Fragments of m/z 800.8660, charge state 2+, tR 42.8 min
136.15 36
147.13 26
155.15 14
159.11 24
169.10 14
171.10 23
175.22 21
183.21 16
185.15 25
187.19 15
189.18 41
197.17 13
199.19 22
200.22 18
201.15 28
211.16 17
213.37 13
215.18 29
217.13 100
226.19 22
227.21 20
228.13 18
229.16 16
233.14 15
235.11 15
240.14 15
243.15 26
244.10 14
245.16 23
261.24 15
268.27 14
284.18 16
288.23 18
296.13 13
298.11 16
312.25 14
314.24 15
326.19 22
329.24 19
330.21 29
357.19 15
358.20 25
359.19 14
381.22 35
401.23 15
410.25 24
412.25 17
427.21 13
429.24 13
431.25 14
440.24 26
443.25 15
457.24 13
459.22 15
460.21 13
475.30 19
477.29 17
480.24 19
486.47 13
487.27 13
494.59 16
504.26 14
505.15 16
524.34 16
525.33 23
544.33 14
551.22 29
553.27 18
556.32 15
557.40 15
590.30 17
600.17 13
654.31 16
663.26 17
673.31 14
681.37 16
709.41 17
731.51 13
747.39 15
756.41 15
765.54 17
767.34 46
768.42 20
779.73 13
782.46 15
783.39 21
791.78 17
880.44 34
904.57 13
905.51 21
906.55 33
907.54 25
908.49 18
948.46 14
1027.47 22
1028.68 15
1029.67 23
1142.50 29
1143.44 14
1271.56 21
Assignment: SELEDFLSEAVCMK 0.99
Molecular formula: C68H109N15O25S2
Monoisotopic mass: 1599.7160 Da
Error: +0.9 ppm
Explained intensity: 28%
Protein: Tyrosine-protein kinase receptor UFO (Axl, Q00993)
Position in protein: 571-584
Organism: Mus musculus
Observed mass: 1599.717 Da
Order taken from the database: S1-E2, S8-E9, C12-M13
Fragment matches: b2 at 217.13, y7 at 767.34, a2 at 189.18, y3 at 381.22, y8 at 880.44, y5 at 551.22, y10 at 1142.50, b3 at 330.21, y1 at 147.13, y9 at 1027.47, y11 at 1271.56, y7 isotope at 768.42, y4 at 480.24, y6-NH3 at 663.26, precursor-H2O 2+ at 791.78, b4 at 459.22, b5-H2O at 556.32, y10 isotope at 1143.44, a4 at 431.25, b3-H2O at 312.25

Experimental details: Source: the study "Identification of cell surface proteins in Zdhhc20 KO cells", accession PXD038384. The sample originates from Mus musculus. Proteins were subjected to digestion with trypsin. Acquired on Orbitrap Fusion Lumos with HCD. MS2 resolution: low (0.5 m/z tolerance).